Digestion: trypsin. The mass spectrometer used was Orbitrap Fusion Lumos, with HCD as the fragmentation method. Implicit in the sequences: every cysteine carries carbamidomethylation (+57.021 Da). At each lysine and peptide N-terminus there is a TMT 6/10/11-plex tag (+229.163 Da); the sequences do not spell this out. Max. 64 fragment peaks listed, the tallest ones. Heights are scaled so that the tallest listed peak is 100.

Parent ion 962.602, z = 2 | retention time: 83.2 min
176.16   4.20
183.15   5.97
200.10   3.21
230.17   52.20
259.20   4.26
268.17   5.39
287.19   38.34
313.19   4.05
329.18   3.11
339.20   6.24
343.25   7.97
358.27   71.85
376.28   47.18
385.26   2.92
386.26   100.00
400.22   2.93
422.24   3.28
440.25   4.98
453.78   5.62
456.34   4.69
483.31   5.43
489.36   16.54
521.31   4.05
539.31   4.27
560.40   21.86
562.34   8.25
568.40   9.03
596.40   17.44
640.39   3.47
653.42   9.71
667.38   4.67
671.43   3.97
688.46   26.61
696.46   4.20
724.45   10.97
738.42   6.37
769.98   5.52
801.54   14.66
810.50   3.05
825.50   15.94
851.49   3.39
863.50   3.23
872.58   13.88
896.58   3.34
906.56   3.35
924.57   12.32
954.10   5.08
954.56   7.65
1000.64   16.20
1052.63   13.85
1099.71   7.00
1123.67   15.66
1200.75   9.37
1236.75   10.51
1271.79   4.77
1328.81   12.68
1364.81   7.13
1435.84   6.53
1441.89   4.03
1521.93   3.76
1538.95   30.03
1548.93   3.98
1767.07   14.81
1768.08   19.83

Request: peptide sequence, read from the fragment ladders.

Charge 2+ and m/z 962.602 put the neutral mass of the precursor at 1923.189 Da.

The y series goes from the C-terminus, and its starting value is water plus a proton (19.018):
y1 376.28: +357.26 = K(+229.16)
y2 489.36: +113.08 = L/I
y3 560.40: +71.04 = A
y4 688.46: +128.06 = Q
y5 801.54: +113.08 = L/I
y6 872.58: +71.04 = A
y7 1000.64: +128.06 = Q
y8 1099.71: +99.07 = V
y9 1200.75: +101.04 = T
y10 1271.79: +71.04 = A
y11 1328.81: +57.02 = G
y12 1441.89: +113.08 = L/I
y13 1538.95: +97.06 = P
Last y ion to whole peptide (MH+): 385.25 = a gap, perhaps R, or G + V, after taking off the terminal +229.16

Start at 1.007 (a proton) and follow the b series from the N-terminus:
b1 287.19: +286.18 = G with the terminal +229.16
b2 386.26: +99.07 = V
b3 483.31: +97.05 = P
b4 596.40: +113.09 = L/I
b5 653.42: +57.02 = G
b6 724.45: +71.03 = A
b7 825.50: +101.05 = T
b8 924.57: +99.07 = V
b9 1052.63: +128.06 = Q
b10 1123.67: +71.04 = A
b11 1236.75: +113.08 = L/I
b12 1364.81: +128.06 = Q
b13 1435.84: +71.03 = A
b14 1548.93: +113.09 = L/I
From the last b ion to the whole peptide (MH+ - H2O): 357.26 = K(+229.16)

matched_peptide = GVPIGATVQAIQAIK; calculated_mass = 1923.192 Da. Caveat: nothing in these steps tells L from I.

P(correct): 0.99
Peaks accounted for:
200.10,int(QA)
230.17,tag ion
259.20,a1
268.17,int(PIG)
287.19,b1
313.19,int(QAI)
329.18,int(TVQ)
339.20,int(PIGA)
358.27,a2
376.28,y1
386.26,b2
400.22,int(ATVQ)
440.25,int(PIGAT)
483.31,b3
489.36,y2
539.31,int(PIGATV)
560.40,y3
568.40,a4
596.40,b4
653.42,b5
671.43,y4-17
688.46,y4
696.46,a6
724.45,b6
769.98,y13^2
801.54,y5
825.50,b7
872.58,y6
896.58,a8
906.56,b8-18
924.57,b8
954.10,prec-17^2
1000.64,y7
1052.63,b9
1099.71,y8
1123.67,b10
1200.75,y9
1236.75,b11
1271.79,y10
1328.81,y11
1364.81,b12
1435.84,b13
1441.89,y12
1521.93,y13-17
1538.95,y13
1548.93,b14